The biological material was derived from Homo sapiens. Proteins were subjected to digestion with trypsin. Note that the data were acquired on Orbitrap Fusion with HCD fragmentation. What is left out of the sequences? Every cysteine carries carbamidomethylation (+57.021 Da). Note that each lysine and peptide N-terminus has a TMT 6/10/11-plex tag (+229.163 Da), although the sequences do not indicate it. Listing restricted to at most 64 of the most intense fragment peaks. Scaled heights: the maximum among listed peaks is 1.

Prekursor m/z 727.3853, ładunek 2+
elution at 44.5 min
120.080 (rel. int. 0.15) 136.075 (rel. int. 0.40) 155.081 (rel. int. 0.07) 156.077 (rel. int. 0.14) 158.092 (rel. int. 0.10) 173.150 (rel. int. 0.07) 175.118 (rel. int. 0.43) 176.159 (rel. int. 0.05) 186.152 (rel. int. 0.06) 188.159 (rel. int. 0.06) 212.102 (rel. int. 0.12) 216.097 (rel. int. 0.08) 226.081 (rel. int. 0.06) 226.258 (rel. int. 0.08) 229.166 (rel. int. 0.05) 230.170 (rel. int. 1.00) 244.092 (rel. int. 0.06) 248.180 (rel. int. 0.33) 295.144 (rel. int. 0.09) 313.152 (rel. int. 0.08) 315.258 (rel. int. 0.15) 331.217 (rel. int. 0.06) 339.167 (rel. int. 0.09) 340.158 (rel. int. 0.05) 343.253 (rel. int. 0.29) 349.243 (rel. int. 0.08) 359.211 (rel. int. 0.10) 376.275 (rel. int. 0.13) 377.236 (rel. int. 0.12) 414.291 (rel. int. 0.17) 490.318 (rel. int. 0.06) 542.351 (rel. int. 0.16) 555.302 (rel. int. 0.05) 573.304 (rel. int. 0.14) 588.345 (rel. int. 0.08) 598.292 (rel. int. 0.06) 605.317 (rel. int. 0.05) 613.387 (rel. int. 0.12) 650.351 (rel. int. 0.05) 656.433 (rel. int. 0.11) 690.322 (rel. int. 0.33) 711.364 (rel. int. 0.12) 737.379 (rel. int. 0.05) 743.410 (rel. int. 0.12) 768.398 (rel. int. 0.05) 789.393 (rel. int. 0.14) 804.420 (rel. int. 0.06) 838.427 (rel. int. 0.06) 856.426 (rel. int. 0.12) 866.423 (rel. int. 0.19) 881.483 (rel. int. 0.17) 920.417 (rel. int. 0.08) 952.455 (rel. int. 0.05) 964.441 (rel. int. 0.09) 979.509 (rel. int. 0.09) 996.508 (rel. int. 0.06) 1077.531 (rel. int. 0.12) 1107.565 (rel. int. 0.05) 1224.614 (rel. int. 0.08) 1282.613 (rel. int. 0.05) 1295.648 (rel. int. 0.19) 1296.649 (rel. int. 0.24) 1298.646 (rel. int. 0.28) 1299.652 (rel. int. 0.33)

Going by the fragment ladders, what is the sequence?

The precursor appears at m/z 727.3853 with charge 2+; its neutral mass is 1452.756 Da.

y series | from C-terminus | start H2O + H+ (19.018):
y1 175.118: +156.100 = R
y 588.345: +413.227 = a gap, left open
y 804.420: +216.075 = a mass that would fit D + T, or E + S
y 964.441: +160.021 = C(+57.02)
y 1077.531: +113.090 = L/I
Gap between the last y ion and the whole peptide (MH+): 376.23 = F with the terminal +229.16

b ladder, read from the N-terminal end, beginning with a proton (1.007):
b1 377.236: +376.229 = F with the terminal +229.16
b2 490.318: +113.082 = L/I
b3 650.351: +160.033 = C(+57.02)
b4 737.379: +87.028 = S
b5 866.423: +129.044 = E
b6 979.509: +113.086 = L/I
b7 1107.565: +128.056 = Q
Remaining mass between the last b ion and MH+ - H2O: 328.19 = a gap, left open

Across the two ladders, b 1107.565 to the complement of y 175.118: 172.09 = a mass that would fit A + T

Reading, N- to C-terminus: FLCSELQ[172.09]R (unresolved stretches are given as masses). Read L as L or I.

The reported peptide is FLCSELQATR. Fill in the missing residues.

AT accounts for the 172.09 gap (calc. 172.085).
Calculated mass 1452.760 Da; observed 1452.756 Da.

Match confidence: 0.99
Ion assignments:
ion	m/z
y1	175.118
y5	588.345
y7	804.420
y8	964.441
y9	1077.531
b1	377.236
b2	490.318
b3	650.351
b4	737.379
b5	866.423
b6	979.509
b7	1107.565
y1-NH3	158.092
a1	349.243
a5	838.427
imm. F	120.080
intact tag	230.170